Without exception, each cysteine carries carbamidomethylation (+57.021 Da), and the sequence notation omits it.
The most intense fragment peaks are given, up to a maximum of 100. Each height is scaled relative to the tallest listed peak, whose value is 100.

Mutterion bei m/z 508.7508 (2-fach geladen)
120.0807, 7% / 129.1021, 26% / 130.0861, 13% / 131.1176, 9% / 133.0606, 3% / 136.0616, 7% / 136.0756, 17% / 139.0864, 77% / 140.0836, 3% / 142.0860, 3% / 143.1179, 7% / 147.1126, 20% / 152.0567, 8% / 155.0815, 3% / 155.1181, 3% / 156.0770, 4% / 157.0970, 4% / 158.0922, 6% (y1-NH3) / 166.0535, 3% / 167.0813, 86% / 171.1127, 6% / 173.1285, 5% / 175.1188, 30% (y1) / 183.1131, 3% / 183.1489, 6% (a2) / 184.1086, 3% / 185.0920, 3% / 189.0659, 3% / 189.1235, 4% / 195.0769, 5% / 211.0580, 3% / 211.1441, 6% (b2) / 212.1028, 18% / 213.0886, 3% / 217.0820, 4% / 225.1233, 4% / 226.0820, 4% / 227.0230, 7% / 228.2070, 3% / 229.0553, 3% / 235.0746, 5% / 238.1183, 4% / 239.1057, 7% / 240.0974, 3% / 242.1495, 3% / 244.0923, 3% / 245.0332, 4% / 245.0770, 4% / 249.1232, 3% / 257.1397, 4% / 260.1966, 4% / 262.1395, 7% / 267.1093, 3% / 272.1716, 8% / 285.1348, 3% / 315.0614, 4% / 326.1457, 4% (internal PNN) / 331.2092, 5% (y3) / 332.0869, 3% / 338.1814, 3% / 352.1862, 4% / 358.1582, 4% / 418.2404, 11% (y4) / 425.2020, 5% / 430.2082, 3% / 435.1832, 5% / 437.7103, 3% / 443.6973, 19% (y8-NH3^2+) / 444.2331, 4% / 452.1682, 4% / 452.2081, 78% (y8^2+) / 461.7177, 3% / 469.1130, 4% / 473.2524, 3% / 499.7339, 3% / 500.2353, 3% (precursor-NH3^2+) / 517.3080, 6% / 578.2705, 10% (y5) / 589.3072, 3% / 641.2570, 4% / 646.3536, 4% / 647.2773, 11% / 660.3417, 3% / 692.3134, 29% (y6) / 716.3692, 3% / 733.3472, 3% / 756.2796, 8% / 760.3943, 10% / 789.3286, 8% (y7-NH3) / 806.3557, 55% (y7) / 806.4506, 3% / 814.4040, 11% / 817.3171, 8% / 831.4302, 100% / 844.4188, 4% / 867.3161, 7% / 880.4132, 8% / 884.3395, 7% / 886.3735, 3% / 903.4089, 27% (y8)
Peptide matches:
- IPNNCSGVR | very high
Calculated monoisotopic mass: 1015.4869 Da
Intensity explained: 30%
Bonds covered: 7 of 8
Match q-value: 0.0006
Order taken from the database: G7-V8

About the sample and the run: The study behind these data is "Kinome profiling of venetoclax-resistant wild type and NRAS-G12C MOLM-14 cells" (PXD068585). Organism: Homo sapiens. Experimental condition: strain: MOLM-14; material: cells; genotype: NRAS G12C; extract: multiplexed kinase inhibitor bead enrichment. The protease here was trypsin. Which instrument and fragmentation? Q Exactive HF and HCD.